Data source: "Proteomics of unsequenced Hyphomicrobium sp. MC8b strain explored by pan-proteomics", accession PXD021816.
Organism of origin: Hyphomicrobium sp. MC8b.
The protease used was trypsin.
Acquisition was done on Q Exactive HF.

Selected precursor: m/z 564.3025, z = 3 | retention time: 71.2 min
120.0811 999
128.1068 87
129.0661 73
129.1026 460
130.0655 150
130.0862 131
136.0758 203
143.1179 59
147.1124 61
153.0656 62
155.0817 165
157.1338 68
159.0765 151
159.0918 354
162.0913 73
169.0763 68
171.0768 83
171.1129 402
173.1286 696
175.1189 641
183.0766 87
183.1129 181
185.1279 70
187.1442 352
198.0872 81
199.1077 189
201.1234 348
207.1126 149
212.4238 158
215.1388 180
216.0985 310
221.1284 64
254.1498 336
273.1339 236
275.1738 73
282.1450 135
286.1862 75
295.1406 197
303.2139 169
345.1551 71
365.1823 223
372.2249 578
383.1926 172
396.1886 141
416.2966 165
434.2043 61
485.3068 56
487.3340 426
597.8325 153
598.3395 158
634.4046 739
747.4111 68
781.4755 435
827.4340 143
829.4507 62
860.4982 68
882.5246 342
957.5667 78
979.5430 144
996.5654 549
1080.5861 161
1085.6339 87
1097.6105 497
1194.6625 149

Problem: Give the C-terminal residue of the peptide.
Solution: R, that is, arginine.

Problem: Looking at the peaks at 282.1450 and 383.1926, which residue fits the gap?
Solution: They sit 101.0476 apart, and that matches threonine (T) (residue mass 101.0477).

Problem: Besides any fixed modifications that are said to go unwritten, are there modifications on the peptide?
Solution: The answer is yes: cyclisation to pyroglutamate on the N-terminus.

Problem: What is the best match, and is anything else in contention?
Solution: {"[-17.0265]-QAVTNPTNTFFAIKR": "confident, 99%"}

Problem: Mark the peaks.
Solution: {"120.0811": "immonium F", "143.1179": "AV-CO internal", "155.0817": "a2", "157.1338": "AI-CO internal", "171.1129": "AV internal", "173.1286": "VT-CO internal", "175.1189": "y1", "183.0766": "b2", "183.1129": "VT-H2O internal", "185.1279": "AI internal", "198.0872": "TN-H2O internal", "199.1077": "PT internal", "201.1234": "VT internal", "216.0985": "TN internal", "254.1498": "a3", "282.1450": "b3", "286.1862": "y2-NH3", "303.2139": "y2", "365.1823": "b4-H2O", "383.1926": "b4", "396.1886": "TFF internal", "416.2966": "y3", "487.3340": "y4", "597.8325": "y10++", "598.3395": "y10++ 13C", "634.4046": "y5", "781.4755": "y6", "882.5246": "y7", "979.5430": "y8-NH3", "996.5654": "y8", "1080.5861": "y9-NH3", "1097.6105": "y9", "1194.6625": "y10"}

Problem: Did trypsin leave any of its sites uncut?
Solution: 1, on the C-terminal side of K14.

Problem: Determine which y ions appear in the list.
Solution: y1, y2, y3, y4, y5, y6, y7, y8, y9 and y10.

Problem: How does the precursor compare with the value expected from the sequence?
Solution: The theoretical value, m/z 564.3019, yields a relative error of +1.1 ppm.